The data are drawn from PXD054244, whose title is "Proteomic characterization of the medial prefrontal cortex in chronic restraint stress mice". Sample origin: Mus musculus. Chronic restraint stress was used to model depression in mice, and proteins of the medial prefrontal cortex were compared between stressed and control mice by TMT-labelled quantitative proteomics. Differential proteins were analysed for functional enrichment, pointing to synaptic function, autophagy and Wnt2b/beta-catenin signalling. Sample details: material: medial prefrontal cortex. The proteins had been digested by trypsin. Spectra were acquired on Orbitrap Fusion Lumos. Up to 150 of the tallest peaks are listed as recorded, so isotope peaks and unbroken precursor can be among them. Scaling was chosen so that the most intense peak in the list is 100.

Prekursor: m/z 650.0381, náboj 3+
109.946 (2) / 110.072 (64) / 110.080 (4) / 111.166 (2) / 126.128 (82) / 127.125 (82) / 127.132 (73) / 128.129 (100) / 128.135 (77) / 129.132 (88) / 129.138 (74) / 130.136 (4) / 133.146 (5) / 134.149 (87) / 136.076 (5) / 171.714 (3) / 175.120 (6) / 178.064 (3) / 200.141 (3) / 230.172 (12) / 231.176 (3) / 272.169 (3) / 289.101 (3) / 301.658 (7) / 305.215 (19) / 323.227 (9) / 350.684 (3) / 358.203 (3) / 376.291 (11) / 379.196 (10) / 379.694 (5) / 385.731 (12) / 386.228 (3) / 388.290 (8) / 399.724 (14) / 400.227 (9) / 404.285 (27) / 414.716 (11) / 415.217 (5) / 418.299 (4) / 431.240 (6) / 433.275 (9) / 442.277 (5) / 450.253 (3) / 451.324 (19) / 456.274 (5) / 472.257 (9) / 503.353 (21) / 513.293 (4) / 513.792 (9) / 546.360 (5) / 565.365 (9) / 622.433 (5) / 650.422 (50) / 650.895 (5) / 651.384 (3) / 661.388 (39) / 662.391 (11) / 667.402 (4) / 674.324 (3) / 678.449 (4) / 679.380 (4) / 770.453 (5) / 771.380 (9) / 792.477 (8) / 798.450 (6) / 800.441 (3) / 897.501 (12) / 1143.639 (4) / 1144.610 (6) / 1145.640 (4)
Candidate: (tmtpro)-QLDHINMNINK(tmtpro), very high
Mods: a TMTpro tag on the N-terminus and a TMTpro tag on K11
Calculated mass: 1947.0857 Da
Precursor mass error: +3.5 ppm
Matched intensity: 73%
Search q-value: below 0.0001
Order not shown by the fragments: none
Labelled peaks:
ion	m/z
y1	451.32
y2	565.37
y3	678.45
y4	792.48
b1	433.28
b2	546.36
b3	661.39
b4	798.45
b4 2+	399.72
b5 2+	456.27
b6 2+	513.29
a4	770.45
immonium H	110.07
whole tag	305.22
reporter ion	126.13
reporter ion	127.13
reporter ion	127.13
reporter ion	128.13
reporter ion	128.14
reporter ion	129.13
reporter ion	129.14
reporter ion	130.14
reporter ion	133.15
reporter ion	134.15
b4 2+ isotope	400.23
b3 isotope	662.39